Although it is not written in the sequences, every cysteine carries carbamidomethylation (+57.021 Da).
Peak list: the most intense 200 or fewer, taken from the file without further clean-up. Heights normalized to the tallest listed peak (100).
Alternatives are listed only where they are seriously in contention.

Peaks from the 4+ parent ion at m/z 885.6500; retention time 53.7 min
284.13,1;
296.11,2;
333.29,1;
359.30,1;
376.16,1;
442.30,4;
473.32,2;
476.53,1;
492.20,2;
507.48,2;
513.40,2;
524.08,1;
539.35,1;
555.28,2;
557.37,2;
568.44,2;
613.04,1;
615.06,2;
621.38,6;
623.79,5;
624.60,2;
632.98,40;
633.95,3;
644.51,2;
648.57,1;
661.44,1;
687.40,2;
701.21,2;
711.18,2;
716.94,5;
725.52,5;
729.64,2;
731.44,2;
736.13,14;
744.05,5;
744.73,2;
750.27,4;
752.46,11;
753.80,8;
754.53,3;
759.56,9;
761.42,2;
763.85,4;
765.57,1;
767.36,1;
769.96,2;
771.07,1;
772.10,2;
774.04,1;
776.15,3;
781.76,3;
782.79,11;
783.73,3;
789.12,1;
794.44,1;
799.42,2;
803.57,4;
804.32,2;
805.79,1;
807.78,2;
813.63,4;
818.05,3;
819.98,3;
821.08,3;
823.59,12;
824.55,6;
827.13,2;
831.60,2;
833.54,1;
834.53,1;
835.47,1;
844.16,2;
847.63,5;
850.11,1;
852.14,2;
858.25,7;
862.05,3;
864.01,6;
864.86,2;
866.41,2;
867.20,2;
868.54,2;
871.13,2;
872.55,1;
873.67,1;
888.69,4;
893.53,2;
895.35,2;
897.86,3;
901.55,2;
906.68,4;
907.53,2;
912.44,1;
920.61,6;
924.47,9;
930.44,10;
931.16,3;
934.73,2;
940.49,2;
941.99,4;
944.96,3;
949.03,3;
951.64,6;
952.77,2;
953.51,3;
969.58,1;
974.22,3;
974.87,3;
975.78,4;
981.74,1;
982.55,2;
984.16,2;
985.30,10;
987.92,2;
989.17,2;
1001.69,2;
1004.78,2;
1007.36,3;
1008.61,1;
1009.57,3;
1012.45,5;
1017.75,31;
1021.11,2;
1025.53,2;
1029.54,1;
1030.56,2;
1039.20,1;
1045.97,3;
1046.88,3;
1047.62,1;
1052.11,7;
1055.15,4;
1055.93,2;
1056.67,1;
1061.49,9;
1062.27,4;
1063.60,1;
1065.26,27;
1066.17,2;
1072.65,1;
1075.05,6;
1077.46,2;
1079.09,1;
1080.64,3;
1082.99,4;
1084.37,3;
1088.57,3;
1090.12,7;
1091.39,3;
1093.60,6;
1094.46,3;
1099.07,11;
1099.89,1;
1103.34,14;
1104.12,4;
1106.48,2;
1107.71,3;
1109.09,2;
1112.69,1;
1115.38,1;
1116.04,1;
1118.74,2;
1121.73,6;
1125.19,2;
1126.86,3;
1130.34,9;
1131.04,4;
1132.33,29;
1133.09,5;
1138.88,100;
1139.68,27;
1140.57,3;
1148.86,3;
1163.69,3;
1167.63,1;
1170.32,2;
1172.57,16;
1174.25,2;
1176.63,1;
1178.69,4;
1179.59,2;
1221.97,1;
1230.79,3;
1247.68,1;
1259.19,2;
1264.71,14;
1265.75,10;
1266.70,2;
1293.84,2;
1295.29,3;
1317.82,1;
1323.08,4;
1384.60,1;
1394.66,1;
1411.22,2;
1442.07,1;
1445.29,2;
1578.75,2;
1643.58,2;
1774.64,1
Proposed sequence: LEEEGWGQHFRNEYEENGAPSEQAMDFIVK (99%)
Mods: none
Precursor mass error: -0.8 ppm
Organism: Trypanosoma brucei
Annotated peaks:
621.38 y5+
632.98 y11++
736.13 b18+++
752.46 y6+
759.56 b19+++
823.59 y7+
824.55 y7+ 13C
924.47 b24-H2O+++ or b24-NH3+++
930.44 b24+++
951.64 y8+
952.77 y8+ 13C
1017.75 b16++
1061.49 b27+++
1080.64 y9+
1099.07 b28+++
1103.34 b18++
1138.88 b19++
1230.79 b21++
1264.71 y11+
1265.75 y11+ 13C
1295.29 b22++

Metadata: Material from Trypanosoma brucei brucei TREU927 was analysed. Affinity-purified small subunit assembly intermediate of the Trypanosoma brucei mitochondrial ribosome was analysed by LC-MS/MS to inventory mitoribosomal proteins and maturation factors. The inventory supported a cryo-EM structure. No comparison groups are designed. Experimental condition: strain: TREU927; material: affinity-purified mitoribosomal small subunit assembly intermediate. The sample was digested using trypsin. For these measurements the instrument was LTQ Orbitrap Elite. Fragments were measured at unit resolution, so match them within 0.5 m/z.